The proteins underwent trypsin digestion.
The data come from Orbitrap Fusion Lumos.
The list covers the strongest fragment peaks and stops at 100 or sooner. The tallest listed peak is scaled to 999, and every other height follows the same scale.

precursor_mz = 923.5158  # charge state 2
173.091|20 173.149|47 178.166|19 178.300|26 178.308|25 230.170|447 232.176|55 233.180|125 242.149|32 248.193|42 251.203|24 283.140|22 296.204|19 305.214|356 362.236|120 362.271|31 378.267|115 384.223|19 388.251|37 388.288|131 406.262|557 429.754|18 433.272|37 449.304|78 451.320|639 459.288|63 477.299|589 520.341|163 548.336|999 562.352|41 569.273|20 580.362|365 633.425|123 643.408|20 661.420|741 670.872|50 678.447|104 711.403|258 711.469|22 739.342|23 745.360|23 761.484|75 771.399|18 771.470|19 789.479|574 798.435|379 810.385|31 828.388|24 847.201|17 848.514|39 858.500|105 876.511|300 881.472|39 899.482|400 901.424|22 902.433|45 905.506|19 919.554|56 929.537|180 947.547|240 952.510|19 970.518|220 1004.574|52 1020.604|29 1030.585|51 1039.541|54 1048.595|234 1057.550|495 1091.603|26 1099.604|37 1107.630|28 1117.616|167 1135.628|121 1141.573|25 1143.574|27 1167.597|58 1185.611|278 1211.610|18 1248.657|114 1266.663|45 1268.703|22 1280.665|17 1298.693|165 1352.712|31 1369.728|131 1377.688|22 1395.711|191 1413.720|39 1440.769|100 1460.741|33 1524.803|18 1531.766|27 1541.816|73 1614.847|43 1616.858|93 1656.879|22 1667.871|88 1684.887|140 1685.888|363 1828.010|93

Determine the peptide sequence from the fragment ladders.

Neutral mass 1845.017 Da (precursor m/z 923.5158, 2+).

Beginning at water plus a proton (19.018), read the y ions from the C-terminus:
y1 451.320: +432.302 = K(+304.21)
y2 580.362: +129.042 = E
y3 711.403: +131.041 = M
y4 798.435: +87.032 = S
y5 899.482: +101.047 = T
y6 970.518: +71.036 = A
y7 1057.550: +87.032 = S
y8 1185.611: +128.061 = Q
y9 1298.693: +113.082 = L/I
y10 1369.728: +71.035 = A
y11 1440.769: +71.041 = A
Intact peptide (MH+) less the final y ion: 405.26 = T with the terminal +304.21

Reading from the N-terminal end, the b series starts at a proton (1.007):
b1 406.262: +405.255 = T with the terminal +304.21
b2 477.299: +71.037 = A
b3 548.336: +71.037 = A
b4 661.420: +113.084 = L/I
b5 789.479: +128.059 = Q
b6 876.511: +87.032 = S
b7 947.547: +71.036 = A
b8 1048.595: +101.048 = T
b9 1135.628: +87.033 = S
b10 1266.663: +131.035 = M
b11 1395.711: +129.048 = E
How far from the last b ion to MH+ minus water? 432.30 = K(+304.21)

Match = [TMTpro]-TAALQSATSMEK[TMTpro], mass (calc.) = 1845.016 Da. The mass differences alone cannot distinguish L from I.

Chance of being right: 99%
Peak labels:
b3+ 548.336
b4+ 661.420
y1+ 451.320
b2+ 477.299
b5+ 789.479
b1+ 406.262
y7+ 1057.550
y5+ 899.482
y4+ 798.435
y2+ 580.362
tag ion 305.214
b6+ 876.511
y8+ 1185.611
y3+ 711.403
b7+ 947.547
b8+ 1048.595
y6+ 970.518
b11+ 1395.711
b7-H2O+ 929.537
b9-H2O+ 1117.616
y9+ 1298.693
a3+ 520.341
y10+ 1369.728
a4+ 633.425
b9+ 1135.628
a1+ 378.267
b10-H2O+ 1248.657
b6-H2O+ 858.500
y11+ 1440.769
a2+ 449.304
a5+ 761.484
b2-H2O+ 459.288
y8-H2O+ 1167.597
a7+ 919.554
y7-H2O+ 1039.541
b8-H2O+ 1030.585
b10+ 1266.663
y2-H2O+ 562.352
a6+ 848.514
y5-H2O+ 881.472
internal LQ 242.149
y10-NH3+ 1352.712
a8+ 1020.604
a9+ 1107.630
b11-H2O+ 1377.688
internal AT 173.091
b4-H2O+ 643.408
internal AALQ 384.223
b5-H2O+ 771.470
y6-H2O+ 952.510